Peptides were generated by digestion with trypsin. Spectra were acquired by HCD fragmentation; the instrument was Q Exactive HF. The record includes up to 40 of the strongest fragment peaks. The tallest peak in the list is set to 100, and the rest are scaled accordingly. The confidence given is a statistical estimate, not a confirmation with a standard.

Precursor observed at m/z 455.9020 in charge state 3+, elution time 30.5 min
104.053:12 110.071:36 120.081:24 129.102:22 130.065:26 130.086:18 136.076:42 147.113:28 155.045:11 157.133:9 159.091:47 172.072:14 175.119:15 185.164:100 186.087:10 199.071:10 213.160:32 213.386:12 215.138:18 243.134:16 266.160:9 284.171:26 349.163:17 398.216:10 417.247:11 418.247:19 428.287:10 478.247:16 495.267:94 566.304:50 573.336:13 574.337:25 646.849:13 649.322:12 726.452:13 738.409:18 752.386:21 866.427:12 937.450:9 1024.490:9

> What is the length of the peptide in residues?
Residues: 12.

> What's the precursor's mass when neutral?
M = (m/z − 1.00728) × 3 = 1364.684 Da.

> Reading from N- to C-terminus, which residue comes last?
K, lysine.

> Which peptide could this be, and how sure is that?
VLESANWAPNHK
Estimated confidence: 99%

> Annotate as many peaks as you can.
110.071 is H immonium, 129.102 is y1-18, 130.086 is y1-17, 147.113 is y1, 159.091 is W immonium, 185.164 is a2, 186.087 is internal-AN, 213.160 is b2, 215.138 is internal-LE-28, 243.134 is internal-LE, 266.160 is y2-18, 284.171 is y2, 349.163 is internal-PNH, 398.216 is y3, 478.247 is y4-17, 495.267 is y4, 566.304 is y5, 752.386 is y6, 866.427 is y7, 1024.490 is y9

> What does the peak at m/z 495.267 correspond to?
The signal at m/z 495.267 is annotated y4: the last 4 residues (PNHK), charge 1+.

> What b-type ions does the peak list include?
b2.

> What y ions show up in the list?
y1, y2, y3, y4, y5, y6, y7 and y9.

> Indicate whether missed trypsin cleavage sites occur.
No, none.